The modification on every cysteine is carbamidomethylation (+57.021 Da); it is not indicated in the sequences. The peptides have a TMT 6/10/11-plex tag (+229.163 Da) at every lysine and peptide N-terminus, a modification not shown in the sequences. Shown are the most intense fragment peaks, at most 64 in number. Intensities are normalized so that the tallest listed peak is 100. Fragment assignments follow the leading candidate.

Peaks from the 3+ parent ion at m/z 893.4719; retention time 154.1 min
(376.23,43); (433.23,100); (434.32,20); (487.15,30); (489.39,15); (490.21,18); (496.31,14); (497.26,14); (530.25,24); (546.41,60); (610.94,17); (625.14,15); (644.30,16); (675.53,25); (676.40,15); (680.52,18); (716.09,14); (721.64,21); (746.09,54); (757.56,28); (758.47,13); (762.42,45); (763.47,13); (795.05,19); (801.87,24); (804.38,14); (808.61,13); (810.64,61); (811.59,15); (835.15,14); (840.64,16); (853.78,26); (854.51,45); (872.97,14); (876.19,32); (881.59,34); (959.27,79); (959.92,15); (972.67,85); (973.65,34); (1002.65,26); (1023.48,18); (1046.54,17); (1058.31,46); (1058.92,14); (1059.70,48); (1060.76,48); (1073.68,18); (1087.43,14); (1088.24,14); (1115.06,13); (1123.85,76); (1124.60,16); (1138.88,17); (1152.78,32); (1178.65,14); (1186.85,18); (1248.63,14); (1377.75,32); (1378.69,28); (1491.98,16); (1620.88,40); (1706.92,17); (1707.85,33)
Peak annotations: 376.23 = y1 +K; 433.23 = y2 +G; 546.41 = y3 +L; 675.53 = y4 +E; 762.42 = y5 +S; 972.67 = y7 +PL; 1059.70 = y8 +S; 716.09 = y11(2+) +ELE; 881.59 = y14(2+) +EDS; 644.30 = b4; 757.56 = b5 +L; 1046.54 = b7 +CE; 1248.63 = b9 +DS; 1377.75 = b10 +E; 746.09 = b11(2+) +L; 810.64 = b12(2+) +E; 1706.92 = b13 +S; 959.27 = b15(2+) +PL; 1002.65 = b16(2+) +S; 1123.85 = b18(2+) +EL; 680.52 = b10-H2O(2+); 1058.31 = b17-H2O(2+); 434.32 = y2 iso1; 758.47 = b5 iso1; 763.47 = y5 iso1; 973.65 = y7 iso1; 1378.69 = b10 iso1
Putative IDs:
1. GPLFLCEDSELESPLSELGK - 0.99
Formula: C113[13C]8H194N24[15N]2O39S | Calculated mass: 2677.3926 Da | Matched intensity: 58% | Protein's organism: Homo sapiens | Observed mass: 2677.394 Da

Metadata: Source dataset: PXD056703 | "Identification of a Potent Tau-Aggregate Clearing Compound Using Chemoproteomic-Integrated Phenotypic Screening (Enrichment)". The sample material stems from Homo sapiens. Conditions of this sample: strain: SH-SY5Y; material: cell lysate; extract: streptavidin enrichment of probe-labelled proteins. Digestion: trypsin. Peptides were fragmented with CID and the spectra were recorded on Orbitrap Fusion Lumos. Fragment masses are of low resolution, good to about 0.5 m/z.